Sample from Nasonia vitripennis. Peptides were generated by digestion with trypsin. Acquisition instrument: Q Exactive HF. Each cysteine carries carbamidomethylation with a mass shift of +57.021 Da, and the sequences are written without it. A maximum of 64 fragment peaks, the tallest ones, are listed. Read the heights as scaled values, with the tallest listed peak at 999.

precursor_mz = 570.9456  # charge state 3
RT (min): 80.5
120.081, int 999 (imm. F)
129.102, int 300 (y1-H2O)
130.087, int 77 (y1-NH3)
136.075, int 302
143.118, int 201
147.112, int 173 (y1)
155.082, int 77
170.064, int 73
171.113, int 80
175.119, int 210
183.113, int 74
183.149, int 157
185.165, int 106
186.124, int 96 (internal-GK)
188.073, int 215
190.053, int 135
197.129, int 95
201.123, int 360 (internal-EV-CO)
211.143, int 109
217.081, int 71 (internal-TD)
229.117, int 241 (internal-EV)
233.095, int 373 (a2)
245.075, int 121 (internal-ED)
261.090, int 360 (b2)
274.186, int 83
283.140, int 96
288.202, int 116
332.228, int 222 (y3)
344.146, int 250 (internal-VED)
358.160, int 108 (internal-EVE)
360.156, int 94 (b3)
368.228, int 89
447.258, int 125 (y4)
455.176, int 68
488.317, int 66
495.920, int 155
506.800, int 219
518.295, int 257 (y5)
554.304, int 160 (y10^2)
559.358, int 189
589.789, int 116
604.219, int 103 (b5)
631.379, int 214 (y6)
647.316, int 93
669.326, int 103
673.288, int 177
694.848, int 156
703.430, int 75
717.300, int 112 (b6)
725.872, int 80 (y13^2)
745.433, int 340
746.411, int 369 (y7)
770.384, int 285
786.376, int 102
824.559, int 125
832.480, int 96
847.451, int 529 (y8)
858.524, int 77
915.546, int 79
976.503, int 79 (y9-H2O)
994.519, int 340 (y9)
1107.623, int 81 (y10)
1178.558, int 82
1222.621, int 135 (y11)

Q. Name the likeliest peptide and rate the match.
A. MEVEDLFTDLADGKK
Assignment confidence: 99%
Other possibilities: none close
Likely interfering peptide: AGPGLWASLIR, charge 2, m/z 570.83; its peaks: y1 = 175.119 | b4 = 283.140 | y2 = 288.202 | y4 = 488.317 | y5 = 559.358 | y6 = 745.433